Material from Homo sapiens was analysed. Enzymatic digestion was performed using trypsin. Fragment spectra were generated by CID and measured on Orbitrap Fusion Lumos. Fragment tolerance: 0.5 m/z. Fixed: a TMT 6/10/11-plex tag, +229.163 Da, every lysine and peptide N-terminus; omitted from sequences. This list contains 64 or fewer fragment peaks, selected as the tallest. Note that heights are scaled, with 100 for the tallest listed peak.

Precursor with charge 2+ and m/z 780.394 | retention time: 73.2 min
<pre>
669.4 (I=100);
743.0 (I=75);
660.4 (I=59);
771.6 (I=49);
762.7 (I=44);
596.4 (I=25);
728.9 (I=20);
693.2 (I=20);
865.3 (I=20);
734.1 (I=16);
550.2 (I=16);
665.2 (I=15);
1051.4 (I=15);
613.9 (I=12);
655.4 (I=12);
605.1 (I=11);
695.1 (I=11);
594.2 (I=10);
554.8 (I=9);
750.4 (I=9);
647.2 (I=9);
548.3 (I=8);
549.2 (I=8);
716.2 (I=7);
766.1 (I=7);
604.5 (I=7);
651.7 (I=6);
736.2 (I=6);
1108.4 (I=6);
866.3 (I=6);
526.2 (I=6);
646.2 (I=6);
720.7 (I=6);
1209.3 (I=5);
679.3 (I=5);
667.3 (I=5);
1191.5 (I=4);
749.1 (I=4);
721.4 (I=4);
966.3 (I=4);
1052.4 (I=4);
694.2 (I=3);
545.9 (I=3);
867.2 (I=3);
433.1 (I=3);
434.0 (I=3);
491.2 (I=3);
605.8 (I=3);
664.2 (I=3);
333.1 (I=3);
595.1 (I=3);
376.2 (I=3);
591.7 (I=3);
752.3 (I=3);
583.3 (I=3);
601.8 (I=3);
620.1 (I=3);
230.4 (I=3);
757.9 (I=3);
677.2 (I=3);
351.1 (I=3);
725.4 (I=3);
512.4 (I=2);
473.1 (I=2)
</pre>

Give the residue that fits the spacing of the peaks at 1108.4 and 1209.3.
The step is 100.9; threonine (T) has residue mass 101.0 and matches it.

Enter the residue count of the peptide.
Residue count: 12.

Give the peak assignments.
  351.1 y3 +QFG
  695.1 y6 +WGT
  966.3 y9 +VGD
  594.2 b3 +LNH
  693.2 b4 +V
  750.4 b5 +G
  865.3 b6 +D
  1051.4 b7 +W
  1108.4 b8 +G
  554.8 b8++
  1209.3 b9 +T
  605.1 b9++
  669.4 b10++ +Q
  743.0 b11++ +F
  333.1 y3-H2O
  677.2 y6-H2O
  1191.5 b9-H2O
  660.4 b10-H2O++
  665.2 a4
  771.6 prec-H2O++
  595.1 b3 iso1
  694.2 b4 iso1
  866.3 b6 iso1
  1052.4 b7 iso1

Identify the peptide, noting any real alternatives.
1. LNHVGDWGTQFG (very strong, 99%)

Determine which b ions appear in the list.
b3, b4, b5, b6, b7, b8, b9, b10 and b11.

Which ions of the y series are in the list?
y3, y6 and y9.

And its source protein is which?
Arginine--tRNA ligase, cytoplasmic (RARS1, P54136), residues 235 to 246.